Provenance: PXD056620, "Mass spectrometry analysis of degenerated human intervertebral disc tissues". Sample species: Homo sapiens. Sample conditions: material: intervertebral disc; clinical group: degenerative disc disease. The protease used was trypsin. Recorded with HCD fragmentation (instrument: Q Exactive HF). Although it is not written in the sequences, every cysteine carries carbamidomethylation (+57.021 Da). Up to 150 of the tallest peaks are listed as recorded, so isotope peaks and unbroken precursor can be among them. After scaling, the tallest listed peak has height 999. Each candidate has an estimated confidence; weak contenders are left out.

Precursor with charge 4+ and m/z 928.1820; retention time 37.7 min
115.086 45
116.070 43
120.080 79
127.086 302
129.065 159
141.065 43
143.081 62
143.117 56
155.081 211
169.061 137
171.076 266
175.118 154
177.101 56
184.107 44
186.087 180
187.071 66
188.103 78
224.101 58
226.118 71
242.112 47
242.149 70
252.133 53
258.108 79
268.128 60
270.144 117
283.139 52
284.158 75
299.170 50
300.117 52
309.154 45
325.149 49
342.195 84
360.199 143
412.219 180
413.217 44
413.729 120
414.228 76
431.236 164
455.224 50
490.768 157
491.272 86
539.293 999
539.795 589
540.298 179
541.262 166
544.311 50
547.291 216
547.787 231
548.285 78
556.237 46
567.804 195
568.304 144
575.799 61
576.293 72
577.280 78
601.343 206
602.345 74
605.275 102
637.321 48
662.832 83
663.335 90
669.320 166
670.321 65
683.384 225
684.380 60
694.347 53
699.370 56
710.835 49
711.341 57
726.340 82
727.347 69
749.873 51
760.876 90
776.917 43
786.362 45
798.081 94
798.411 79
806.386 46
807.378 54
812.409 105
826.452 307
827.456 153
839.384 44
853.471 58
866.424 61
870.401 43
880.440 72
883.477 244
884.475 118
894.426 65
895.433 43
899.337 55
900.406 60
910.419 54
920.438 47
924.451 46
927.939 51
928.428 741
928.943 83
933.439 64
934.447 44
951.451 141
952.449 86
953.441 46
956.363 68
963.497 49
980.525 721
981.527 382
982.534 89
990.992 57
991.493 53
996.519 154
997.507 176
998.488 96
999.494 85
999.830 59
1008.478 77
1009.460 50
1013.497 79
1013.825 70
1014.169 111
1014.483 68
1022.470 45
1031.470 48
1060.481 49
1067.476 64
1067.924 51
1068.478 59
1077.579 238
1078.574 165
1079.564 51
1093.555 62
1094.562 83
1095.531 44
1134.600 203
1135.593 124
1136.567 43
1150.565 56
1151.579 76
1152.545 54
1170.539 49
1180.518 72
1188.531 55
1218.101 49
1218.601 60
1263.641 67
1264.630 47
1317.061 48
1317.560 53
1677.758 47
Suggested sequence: AGEP(ox)GLQGPAGP(ox)P(ox)GEKGEP(ox)GDDGPSGAEGPPGPQGLAGQR (possible) or AGEP(ox)GLQGPAGPP(ox)GEKGEP(ox)GDDGP(ox)SGAEGPPGPQGLAGQR (unlikely)
Positional isomers that this scan does not fully resolve.
Peak assignments for the first candidate: 127.086 int(GP-CO), 129.065 b2, 143.081 int(P(ox)G-CO), 155.081 int(GP), 169.061 int(GE-H2O), 171.076 int(P(ox)G), 175.118 y1, 186.087 int(QG), 187.071 int(GE), 226.118 int(PQ), 242.112 int(AGP(ox)), 242.149 int(LQ), 252.133 int(GPP), 258.108 b3, 283.139 int(QGP), 284.158 int(P(ox)GL), 299.170 int(GLQ), 300.117 int(GEP(ox)), 309.154 int(GPPG), 360.199 y3, 412.219 int(P(ox)GLQ), 413.729 y8^2, 414.228 y8^2 isotope, 431.236 y4, 490.768 y10^2, 491.272 y10^2 isotope, 539.293 y11^2, 539.795 y11^2 isotope, 540.298 y11^2 2nd isotope, 541.262 b6, 567.804 y12^2, 568.304 y12^2 isotope, 601.343 y6, 602.345 y6 isotope, 669.320 b7, 670.321 b7 isotope, 726.340 b8, 727.347 b8 isotope, 826.452 y8, 827.456 y8 isotope, 839.384 b18^2, 883.477 y9, 884.475 y9 isotope, 894.426 b10, 895.433 b10 isotope, 910.419 y39^4, 933.439 b11-H2O, 934.447 b11-H2O isotope, 951.451 b11, 952.449 b11 isotope, 963.497 y10-NH3, 980.525 y10, 981.527 y10 isotope, 982.534 y10 2nd isotope, 1077.579 y11, 1078.574 y11 isotope, 1134.600 y12, 1263.641 y13, 1317.061 b29^2, 1317.560 b29^2 isotope, 1677.758 b18